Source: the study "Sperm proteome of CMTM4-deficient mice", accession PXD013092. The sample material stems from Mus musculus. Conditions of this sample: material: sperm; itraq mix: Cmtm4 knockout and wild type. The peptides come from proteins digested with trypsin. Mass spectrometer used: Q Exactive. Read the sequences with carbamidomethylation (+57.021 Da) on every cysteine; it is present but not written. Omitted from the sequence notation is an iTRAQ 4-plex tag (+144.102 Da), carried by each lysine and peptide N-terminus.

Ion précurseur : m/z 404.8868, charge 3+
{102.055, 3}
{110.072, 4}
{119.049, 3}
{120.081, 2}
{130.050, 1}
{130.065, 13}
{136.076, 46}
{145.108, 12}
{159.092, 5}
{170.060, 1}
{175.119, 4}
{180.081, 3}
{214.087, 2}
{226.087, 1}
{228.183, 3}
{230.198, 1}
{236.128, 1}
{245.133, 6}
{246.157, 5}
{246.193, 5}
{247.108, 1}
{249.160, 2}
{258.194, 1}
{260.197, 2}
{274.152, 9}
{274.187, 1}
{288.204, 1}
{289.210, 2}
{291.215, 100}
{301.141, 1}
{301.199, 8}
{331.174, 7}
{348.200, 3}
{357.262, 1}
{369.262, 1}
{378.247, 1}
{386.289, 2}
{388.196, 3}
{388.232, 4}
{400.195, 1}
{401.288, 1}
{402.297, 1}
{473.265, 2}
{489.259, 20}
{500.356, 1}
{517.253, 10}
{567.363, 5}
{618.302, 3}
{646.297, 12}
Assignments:
mz,ion
291.215,y1 +K
567.363,y3 +YL
274.152,b1 +E
331.174,b2 +G
517.253,b3 +W
646.297,b4 +E
274.187,y1-NH3
386.289,y2-H2O
246.157,a1
489.259,a3
618.302,a4
102.055,immonium E
136.076,immonium Y
159.092,immonium W
145.108,intact tag
First choice: EGWEYLK
Estimated confidence: firm
Precursor error: -3.7 ppm | Matched intensity: 73% | Backbone bonds with an ion: 5 of 6 | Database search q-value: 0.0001 | Taxon: Mus musculus | Precursor neutral mass: 1211.639 Da | Residues whose order the peaks leave open: Y5-L6